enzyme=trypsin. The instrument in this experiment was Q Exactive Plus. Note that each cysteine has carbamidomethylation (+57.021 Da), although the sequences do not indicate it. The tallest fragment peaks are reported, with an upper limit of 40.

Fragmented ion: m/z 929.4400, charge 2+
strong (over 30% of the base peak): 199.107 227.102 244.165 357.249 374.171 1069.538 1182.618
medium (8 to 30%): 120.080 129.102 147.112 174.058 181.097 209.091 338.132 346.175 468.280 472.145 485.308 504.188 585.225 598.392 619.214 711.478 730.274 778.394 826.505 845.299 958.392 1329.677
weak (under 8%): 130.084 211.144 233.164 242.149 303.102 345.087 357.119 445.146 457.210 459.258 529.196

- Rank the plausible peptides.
  [+42.0106]-MEPEFLY[+79.9663]DLLQLPK
Confidence: confident, 99%

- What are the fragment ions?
  120.080	imm F
129.102	y1-18
130.084	y1-17
147.112	y1
174.058	b1
199.107	internal EP-28
209.091	internal EP-18
211.144	internal LP
227.102	internal EP
242.149	internal LQ
244.165	y2
303.102	b2
357.119	internal LY[+79.9663]
357.249	y3
374.171	internal PEF
468.280	y4-17
472.145	internal LY[+79.9663]D
485.308	y4
504.188	internal FLY[+79.9663]
529.196	b4
598.392	y5
619.214	internal FLY[+79.9663]D
711.478	y6
778.394	y12^2
826.505	y7
1069.538	y8
1182.618	y9
1329.677	y10

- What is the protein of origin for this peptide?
  Gamma-parvin (PARVG, Q9HBI0), residues 1 to 14.

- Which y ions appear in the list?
  y1, y2, y3, y4, y5, y6, y7, y8, y9, y10 and y12.

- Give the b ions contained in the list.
  b1, b2 and b4.

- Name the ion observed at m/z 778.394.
  At m/z 778.394 the ion is y12^2, which denotes the last 12 residues (PEFLYDLLQLPK), charge 2+.